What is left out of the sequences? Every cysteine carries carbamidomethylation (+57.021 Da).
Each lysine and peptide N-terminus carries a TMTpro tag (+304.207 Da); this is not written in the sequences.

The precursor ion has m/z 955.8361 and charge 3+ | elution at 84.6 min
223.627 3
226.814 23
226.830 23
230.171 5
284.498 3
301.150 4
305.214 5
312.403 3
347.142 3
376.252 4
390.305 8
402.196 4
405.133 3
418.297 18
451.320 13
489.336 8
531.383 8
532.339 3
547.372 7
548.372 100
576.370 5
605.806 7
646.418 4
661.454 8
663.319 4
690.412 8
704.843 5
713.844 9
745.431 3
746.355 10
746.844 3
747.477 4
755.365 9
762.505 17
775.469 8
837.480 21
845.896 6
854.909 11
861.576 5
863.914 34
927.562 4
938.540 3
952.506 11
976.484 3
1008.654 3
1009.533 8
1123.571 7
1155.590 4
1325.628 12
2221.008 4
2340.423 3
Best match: ALSGGFN(+0.98)GNSDTTQAMFVTLPK, confident
Mods: deamidation on N7
Elemental formula: C114[13C]14H203N27[15N]4O40S
Error: -0.4 ppm
Explained intensity: 49%
Cleavages seen: 14 of 21
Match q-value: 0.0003
Neutral mass: 2864.486 Da
Order taken from the database: S10-D11, T12-F17
Matched peaks: TQA internal at 301.150, intact tag at 305.214, b(1) at 376.252, TTQA internal at 402.196, y(1) at 451.320, b(2) at 489.336, y(2) at 548.372, b(3) at 576.370, y(3) at 661.454, b(5) at 690.412, y(4) at 762.505, b(6) at 837.480, y(5) at 861.576, b(7) at 952.506, b(8) at 1009.533, b(9) at 1123.571, b(11) at 1325.628

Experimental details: Proteolytic enzyme: trypsin. Spectra were acquired on Orbitrap Fusion Lumos.